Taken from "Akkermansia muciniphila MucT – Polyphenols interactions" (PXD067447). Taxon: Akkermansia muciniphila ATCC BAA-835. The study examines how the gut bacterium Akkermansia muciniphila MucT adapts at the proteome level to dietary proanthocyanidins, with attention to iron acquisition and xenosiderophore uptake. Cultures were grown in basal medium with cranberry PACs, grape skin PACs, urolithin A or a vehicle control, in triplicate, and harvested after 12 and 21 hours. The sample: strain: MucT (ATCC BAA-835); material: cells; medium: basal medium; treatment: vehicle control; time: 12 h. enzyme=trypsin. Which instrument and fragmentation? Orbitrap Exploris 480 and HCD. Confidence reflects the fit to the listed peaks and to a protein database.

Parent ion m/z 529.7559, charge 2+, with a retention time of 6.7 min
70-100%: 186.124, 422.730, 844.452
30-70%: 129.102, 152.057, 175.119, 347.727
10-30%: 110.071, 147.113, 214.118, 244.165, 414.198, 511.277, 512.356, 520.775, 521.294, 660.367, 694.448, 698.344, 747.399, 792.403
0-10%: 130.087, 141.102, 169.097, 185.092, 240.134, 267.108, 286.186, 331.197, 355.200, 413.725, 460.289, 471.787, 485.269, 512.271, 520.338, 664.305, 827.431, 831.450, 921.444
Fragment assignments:
ion	m/z
y1 +R	175.119
y6	664.305
y7 +K	792.403
y8 +E	921.444
b2 +HE	267.108
immonium H	110.071
Possible peptides:
1) HEKGEMTAR: 90%
Formula: C42H71N15O15S
Calculated monoisotopic mass: 1057.4975 Da
Precursor error: -0.2 ppm
Bond coverage: 4 of 8
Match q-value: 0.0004
From protein: Carboxyl transferase (Amuc_0201, B2UM96)
Organism: Akkermansia muciniphila
Precursor neutral mass: 1057.497 Da